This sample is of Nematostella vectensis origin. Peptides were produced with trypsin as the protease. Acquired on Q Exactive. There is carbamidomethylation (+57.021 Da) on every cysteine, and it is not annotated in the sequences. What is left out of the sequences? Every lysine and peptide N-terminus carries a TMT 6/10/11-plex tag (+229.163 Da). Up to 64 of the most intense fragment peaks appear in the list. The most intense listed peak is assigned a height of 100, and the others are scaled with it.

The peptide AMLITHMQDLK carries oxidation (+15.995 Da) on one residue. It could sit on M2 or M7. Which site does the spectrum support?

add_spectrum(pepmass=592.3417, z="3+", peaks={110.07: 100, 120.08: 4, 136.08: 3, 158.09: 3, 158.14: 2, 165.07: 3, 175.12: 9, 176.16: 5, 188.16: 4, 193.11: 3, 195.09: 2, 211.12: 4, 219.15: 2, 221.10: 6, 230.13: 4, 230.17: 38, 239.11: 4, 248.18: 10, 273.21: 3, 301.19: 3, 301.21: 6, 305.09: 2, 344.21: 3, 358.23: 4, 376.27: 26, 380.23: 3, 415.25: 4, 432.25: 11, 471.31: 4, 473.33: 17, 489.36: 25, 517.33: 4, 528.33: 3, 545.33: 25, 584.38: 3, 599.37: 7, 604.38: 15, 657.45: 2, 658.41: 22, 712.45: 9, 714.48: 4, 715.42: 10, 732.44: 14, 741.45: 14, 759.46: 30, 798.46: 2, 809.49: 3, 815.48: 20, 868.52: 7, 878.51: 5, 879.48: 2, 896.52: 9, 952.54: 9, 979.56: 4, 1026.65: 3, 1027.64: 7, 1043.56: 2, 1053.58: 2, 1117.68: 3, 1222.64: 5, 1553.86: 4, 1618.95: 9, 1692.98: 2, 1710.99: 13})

The location is M7: AMLITHM[Oxidation]QDLK. Modification at M7 explains b3 at 545.33, b4 at 658.41 and b5 at 759.46; modification at M2 does not.

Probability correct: 0.90
Identified fragments: 376.27 is y1, 489.36 is y2, 604.38 is y3, 732.44 is y4, 879.48 is y5, 301.21 is b1, 432.25 is b2, 545.33 is b3, 658.41 is b4, 759.46 is b5, 896.52 is b6, 1043.56 is b7, 715.42 is y4-NH3, 815.48 is y5-CH4SO, 952.54 is y6-CH4SO, 1053.58 is y7-CH4SO, 741.45 is b5-H2O, 878.51 is b6-H2O, 979.56 is b7-CH4SO, 1222.64 is b9-CH4SO, 273.21 is a1, 517.33 is a3, 868.52 is a6, 211.12 is int TH-CO, 221.10 is int TH-H2O, 239.11 is int TH, 110.07 is immonium H, 230.17 is cleaved tag